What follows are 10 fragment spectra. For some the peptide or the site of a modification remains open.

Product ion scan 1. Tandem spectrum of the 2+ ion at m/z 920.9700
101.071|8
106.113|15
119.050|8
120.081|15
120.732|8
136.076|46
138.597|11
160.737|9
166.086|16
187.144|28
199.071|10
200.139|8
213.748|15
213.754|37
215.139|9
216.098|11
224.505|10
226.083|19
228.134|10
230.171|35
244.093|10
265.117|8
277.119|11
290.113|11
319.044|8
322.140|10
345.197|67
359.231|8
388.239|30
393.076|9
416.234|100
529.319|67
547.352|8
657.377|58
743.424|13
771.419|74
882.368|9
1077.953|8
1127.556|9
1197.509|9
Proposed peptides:
  [+229.1629]-DAIQNLNGYTLNEF (60%)
  something else (40%)
Observed mass: 1839.925 Da
Assigned peaks: y1 (166.09), b1 (345.20), b2 (416.23), b3 (529.32), b4 (657.38), b5 (771.42), y2-H2O (277.12), a2 (388.24), a5 (743.42), int. TL-CO (187.14), int. NL-CO (200.14), int. TL (215.14), int. NE-CO (216.10), int. NE-H2O (226.08), int. NL (228.13), int. NE (244.09), int. YT (265.12), int. GYT (322.14), imm Q (101.07), imm F (120.08), imm Y (136.08), intact tag (230.17)

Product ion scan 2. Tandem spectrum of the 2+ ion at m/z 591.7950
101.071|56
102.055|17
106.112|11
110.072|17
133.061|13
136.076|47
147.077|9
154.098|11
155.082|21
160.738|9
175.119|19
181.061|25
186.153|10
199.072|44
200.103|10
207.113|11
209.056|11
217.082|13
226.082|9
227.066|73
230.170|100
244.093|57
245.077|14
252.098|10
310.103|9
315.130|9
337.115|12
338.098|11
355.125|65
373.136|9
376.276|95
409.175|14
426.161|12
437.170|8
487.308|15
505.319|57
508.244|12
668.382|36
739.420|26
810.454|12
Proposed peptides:
  EDQAAYEK[+229.1629] (99%)
Formula: C48[13C]4H80N11[15N]O19; Theoretical neutral mass: 1181.5767 Da; Mass error: -1.1 ppm; Observed mass: 1181.575 Da
Assigned peaks: y1 (376.28), y2 (505.32), y3 (668.38), y4 (739.42), y5 (810.45), b2 (245.08), b3 (373.14), y2-H2O (487.31), b2-H2O (227.07), b3-H2O (355.13), b4-H2O (426.16), a1 (102.06), a2 (217.08), int. QA (200.10), int. DQ (244.09), int. DQA (315.13), imm Q (101.07), imm Y (136.08), intact tag (230.17)

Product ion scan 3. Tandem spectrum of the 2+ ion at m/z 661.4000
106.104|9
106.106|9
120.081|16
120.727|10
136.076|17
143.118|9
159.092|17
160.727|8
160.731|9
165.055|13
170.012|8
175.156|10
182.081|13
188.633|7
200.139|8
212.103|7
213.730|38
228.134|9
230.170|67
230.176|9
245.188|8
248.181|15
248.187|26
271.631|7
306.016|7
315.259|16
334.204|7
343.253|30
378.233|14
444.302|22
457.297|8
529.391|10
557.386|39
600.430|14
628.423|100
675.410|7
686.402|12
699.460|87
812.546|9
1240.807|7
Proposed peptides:
  [+229.1629]-LTLAALNLTY (99%)
Formula: C59[13C]4H105N12[15N]O17; Theoretical neutral mass: 1320.7856 Da; Mass error: -0.1 ppm; From protein: RE21095p (GstE6, Q7JZM3); Species: Drosophila melanogaster; Observed mass: 1320.785 Da; Specificity: one end was not made by the enzyme
Assigned peaks: y1 (182.08), b1 (343.25), b2 (444.30), b3 (557.39), b4 (628.42), b5 (699.46), b6 (812.55), a1 (315.26), a3 (529.39), a4 (600.43), int. LN-CO (200.14), int. LN (228.13), imm Y (136.08), intact tag (230.17)

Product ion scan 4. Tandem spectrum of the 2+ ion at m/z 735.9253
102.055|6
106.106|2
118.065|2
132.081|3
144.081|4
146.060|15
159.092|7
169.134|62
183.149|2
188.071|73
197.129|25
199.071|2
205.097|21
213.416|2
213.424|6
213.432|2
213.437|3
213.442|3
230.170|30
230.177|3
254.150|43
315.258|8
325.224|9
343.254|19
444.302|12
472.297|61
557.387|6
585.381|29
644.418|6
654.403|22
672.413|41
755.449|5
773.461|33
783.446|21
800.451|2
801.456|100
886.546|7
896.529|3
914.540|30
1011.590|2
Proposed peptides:
  [+229.1629]-LEISELPVGVW (99%)
Formula: C67[13C]4H112N13[15N]O19; Theoretical neutral mass: 1469.8333 Da; Mass error: +1.9 ppm; From protein: DNA topoisomerase 2 (Top2, P15348); Species: Drosophila melanogaster; Observed mass: 1469.836 Da; Specificity: one end was not made by the enzyme
Assigned peaks: y1 (205.10), b1 (343.25), b2 (472.30), b3 (585.38), b4 (672.41), b5 (801.46), b6 (914.54), b7 (1011.59), b4-H2O (654.40), b5-H2O (783.45), b6-H2O (896.53), a1 (315.26), a2 (444.30), a3 (557.39), a4 (644.42), a5 (773.46), a6 (886.55), int. PV-CO (169.13), int. PV (197.13), int. PVG (254.15), imm E (102.06), imm W (159.09), intact tag (230.17)

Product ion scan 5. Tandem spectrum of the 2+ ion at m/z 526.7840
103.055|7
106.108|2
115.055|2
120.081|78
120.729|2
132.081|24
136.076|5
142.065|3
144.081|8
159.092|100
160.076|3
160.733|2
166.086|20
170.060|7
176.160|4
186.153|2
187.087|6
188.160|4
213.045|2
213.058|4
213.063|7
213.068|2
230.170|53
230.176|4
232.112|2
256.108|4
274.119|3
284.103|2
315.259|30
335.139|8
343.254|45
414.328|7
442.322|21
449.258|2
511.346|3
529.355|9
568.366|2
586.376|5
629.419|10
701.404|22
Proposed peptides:
  [+229.1629]-LVSGDWF (99%)
Formula: C48[13C]4H74N9[15N]O13; Theoretical neutral mass: 1051.5541 Da; Mass error: -0.7 ppm; From protein: Serine/threonine-protein phosphatase PP2A 65 kDa regulatory subunit (Pp2A-29B, P36179); Species: Drosophila melanogaster; Observed mass: 1051.553 Da; Specificity: one end was not made by the enzyme
Assigned peaks: y1 (166.09), b1 (343.25), b2 (442.32), b3 (529.36), b4 (586.38), b5 (701.40), b3-H2O (511.35), b4-H2O (568.37), a1 (315.26), a2 (414.33), imm F (120.08), imm W (159.09), intact tag (230.17)

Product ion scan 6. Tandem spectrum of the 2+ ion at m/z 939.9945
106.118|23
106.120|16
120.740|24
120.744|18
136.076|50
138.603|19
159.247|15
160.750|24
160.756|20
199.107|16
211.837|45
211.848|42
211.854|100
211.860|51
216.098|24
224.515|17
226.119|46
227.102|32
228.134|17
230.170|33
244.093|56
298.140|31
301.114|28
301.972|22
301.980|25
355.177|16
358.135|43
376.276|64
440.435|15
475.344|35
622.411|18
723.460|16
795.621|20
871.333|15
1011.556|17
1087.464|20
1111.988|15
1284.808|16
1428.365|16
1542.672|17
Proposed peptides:
  NEGGLYPQPEATFVK[+229.1629] (99%)
Formula: C83[13C]4H132N19[15N]O26; Theoretical neutral mass: 1877.9726 Da; Mass error: +1.0 ppm; From protein: FACT complex subunit spt16 (dre4, Q8IRG6); Species: Drosophila melanogaster; Observed mass: 1877.974 Da
Assigned peaks: y1 (376.28), y2 (475.34), y3 (622.41), y4 (723.46), b2 (244.09), b3 (301.11), b4 (358.14), a2 (216.10), int. GGL (228.13), int. PEA (298.14), imm Y (136.08), intact tag (230.17)

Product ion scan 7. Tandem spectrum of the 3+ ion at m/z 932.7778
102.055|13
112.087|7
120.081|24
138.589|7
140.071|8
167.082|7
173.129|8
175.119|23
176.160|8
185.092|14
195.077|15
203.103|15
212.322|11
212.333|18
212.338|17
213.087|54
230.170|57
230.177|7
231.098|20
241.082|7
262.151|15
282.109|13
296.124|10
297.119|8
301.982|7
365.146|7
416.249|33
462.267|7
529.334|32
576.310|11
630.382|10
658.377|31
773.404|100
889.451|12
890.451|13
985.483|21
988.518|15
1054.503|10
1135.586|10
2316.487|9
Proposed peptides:
  [+229.1629]-WLEDPDSTETEEFVNAQNSISR (99%)
Formula: C117[13C]4H183N30[15N]O45; Theoretical neutral mass: 2795.3089 Da; Mass error: +1.0 ppm; Observed mass: 2795.312 Da
Assigned peaks: y1 (175.12), y2 (262.15), y4 (462.27), y5 (576.31), y8 (889.45), y9 (988.52), y10 (1135.59), b1 (416.25), b2 (529.33), b3 (658.38), b4 (773.40), b6 (985.48), b7-H2O (1054.50), a3 (630.38), int. DP-CO (185.09), int. TE-CO (203.10), int. DP (213.09), int. TE (231.10), imm E (102.06), imm R-NH3 (112.09), imm F (120.08), intact tag (230.17), y8 13C (890.45)

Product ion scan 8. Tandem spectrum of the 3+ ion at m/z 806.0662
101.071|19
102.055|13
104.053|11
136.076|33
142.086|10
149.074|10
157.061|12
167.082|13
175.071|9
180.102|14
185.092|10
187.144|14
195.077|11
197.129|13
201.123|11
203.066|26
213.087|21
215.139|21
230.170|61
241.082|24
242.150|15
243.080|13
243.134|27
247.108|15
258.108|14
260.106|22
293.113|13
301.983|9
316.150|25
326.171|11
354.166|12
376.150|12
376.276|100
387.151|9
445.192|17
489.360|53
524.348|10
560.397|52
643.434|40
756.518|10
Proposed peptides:
  SDLEMQYETLQEELM[+15.9949]ALK[+229.1629] (60%)
  SDLEM[+15.9949]QYETLQEELMALK[+229.1629] (25%)
  something else (15%)
The site of the modification is ambiguous.
From protein: Keratin, type I cytoskeletal 9 (KRT9, P35527); Species: Homo sapiens; Observed mass: 2415.177 Da
Assigned peaks for the first candidate: y1 (376.28), y2 (489.36), y3 (560.40), b2 (203.07), b3 (316.15), b4 (445.19), y4-CH4SO (643.43), y5-CH4SO (756.52), a2 (175.07), int. QEE (387.15), imm Q (101.07), imm E (102.06), imm M (104.05), imm Y (136.08), intact tag (230.17)

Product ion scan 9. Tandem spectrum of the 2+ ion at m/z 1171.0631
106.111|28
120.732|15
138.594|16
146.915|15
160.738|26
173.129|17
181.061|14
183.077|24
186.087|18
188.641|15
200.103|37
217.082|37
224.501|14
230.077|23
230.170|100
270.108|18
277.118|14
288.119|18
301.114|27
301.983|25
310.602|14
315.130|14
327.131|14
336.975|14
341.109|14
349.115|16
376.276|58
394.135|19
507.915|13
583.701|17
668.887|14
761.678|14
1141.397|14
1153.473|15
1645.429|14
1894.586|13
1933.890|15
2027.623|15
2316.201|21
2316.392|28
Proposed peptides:
  AQDNADTVTIMFESANQEK[+229.1629] (35%)
  something else (65%)
Observed mass: 2340.112 Da
Assigned peaks: y1 (376.28), b2 (200.10), b3 (315.13), b2-NH3 (183.08), intact tag (230.17)

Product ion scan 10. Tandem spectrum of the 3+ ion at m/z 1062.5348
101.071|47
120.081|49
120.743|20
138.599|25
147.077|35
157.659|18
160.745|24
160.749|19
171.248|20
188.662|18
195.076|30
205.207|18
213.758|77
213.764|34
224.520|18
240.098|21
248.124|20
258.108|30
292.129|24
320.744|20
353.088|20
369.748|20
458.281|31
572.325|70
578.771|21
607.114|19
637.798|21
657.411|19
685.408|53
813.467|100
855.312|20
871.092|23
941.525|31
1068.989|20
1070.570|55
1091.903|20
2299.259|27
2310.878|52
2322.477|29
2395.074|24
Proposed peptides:
  [+229.1629]-LDNLQQEIDFLTALYQAELSQM[+15.9949]QTQ (90%)
Formula: C136[13C]4H222N33[15N]O48S; Theoretical neutral mass: 3184.5801 Da; Mass error: +0.8 ppm; From protein: Keratin, type II cytoskeletal 1 (KRT1, P04264); Species: Homo sapiens; Observed mass: 3184.583 Da; Specificity: one end was not made by the enzyme
Assigned peaks: y1 (147.08), y2 (248.12), b2 (458.28), b3 (572.33), b4 (685.41), b5 (813.47), b6 (941.53), b7 (1070.57), a4 (657.41), imm Q (101.07), imm F (120.08)

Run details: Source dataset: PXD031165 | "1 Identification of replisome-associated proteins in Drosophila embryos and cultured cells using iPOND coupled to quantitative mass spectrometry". Biological source: Drosophila melanogaster. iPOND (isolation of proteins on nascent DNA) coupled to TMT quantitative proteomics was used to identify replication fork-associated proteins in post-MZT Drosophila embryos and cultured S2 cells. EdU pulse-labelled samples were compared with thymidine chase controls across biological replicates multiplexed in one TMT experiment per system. Experimental condition: material: whole embryos; time: 3-5 h after egg laying (post-MZT); extract: iPOND streptavidin pull-down of EdU-labelled nascent chromatin; multiplexed conditions: EdU pulse and thymidine chase replicates. The proteins had been digested by trypsin. How were the ions fragmented? By HCD.